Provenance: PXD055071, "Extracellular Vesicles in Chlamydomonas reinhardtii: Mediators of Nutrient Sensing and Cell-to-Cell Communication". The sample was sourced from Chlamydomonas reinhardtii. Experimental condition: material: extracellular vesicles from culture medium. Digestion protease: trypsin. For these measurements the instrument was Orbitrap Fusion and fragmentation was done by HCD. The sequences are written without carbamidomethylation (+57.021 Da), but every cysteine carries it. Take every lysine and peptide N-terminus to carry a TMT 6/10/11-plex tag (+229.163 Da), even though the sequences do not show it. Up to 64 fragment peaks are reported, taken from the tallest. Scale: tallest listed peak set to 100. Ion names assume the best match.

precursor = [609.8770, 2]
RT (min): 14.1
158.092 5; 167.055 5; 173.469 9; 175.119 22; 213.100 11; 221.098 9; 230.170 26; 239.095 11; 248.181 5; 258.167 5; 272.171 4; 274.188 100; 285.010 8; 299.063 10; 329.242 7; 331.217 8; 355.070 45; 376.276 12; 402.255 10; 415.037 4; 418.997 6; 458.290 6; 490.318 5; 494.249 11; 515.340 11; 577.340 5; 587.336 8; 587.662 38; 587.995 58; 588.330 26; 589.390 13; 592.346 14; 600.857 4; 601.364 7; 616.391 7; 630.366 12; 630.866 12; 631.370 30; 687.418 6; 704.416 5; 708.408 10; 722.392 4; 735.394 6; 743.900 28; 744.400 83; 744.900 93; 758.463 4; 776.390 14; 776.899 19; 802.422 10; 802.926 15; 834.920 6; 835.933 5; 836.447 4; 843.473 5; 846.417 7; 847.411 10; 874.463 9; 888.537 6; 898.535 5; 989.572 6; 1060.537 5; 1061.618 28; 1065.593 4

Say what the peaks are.
376.276 = y1, 589.390 = y3, 704.416 = y4, 888.537 = y6, 331.217 = b1, 402.255 = b2, 515.340 = b3, 630.366 = b4, 843.473 = b6, 601.364 = precursor-NH3(2+), 230.170 = tag ion

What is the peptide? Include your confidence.
TAIDNVK 0.98

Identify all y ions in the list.
y1, y3, y4 and y6.